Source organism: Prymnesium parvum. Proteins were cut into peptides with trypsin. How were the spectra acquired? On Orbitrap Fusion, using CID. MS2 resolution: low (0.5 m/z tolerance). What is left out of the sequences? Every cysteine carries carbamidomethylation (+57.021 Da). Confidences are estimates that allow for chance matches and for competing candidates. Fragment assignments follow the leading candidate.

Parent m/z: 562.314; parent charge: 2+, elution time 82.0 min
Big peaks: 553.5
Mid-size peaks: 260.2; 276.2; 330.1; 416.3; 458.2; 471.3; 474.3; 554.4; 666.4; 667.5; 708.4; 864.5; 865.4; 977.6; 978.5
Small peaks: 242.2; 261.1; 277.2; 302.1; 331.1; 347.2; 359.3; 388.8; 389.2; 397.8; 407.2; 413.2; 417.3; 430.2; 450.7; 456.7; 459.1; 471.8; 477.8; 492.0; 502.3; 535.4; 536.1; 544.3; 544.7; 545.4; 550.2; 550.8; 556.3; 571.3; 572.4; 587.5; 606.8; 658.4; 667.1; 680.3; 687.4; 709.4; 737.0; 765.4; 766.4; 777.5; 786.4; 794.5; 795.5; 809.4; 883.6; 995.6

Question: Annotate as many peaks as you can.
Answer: 260.2 y2 +LK, 359.3 y3 +V, 416.3 y4 +G, 666.4 y6 +LH, 794.5 y7 +Q, 397.8 y7²⁺, 471.3 y8²⁺ +F, 330.1 b3 +[-17.0265]-QAF, 458.2 b4 +Q, 571.3 b5 +L, 708.4 b6 +H, 765.4 b7 +G, 864.5 b8 +V, 977.6 b9 +L, 242.2 y2-H2O, 777.5 y7-NH3, 995.6 y9-NH3, 302.1 a3, 430.2 a4, 417.3 y4+i, 459.1 b4+i, 572.4 b5+i, 709.4 b6+i, 766.4 b7+i, 795.5 y7+i, 865.4 b8+i, 978.5 b9+i

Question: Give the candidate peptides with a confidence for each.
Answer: [-17.0265]-QAFQLHGVLK (99%)

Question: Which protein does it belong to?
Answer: Assimilatory sulfite reductase (ferredoxin) (AB1Y20_008650, A0AB34IV53), residues 178 to 187.

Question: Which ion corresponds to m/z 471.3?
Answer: The ion y8²⁺ accounts for m/z 471.3: the last 8 residues (FQLHGVLK), charge 2+.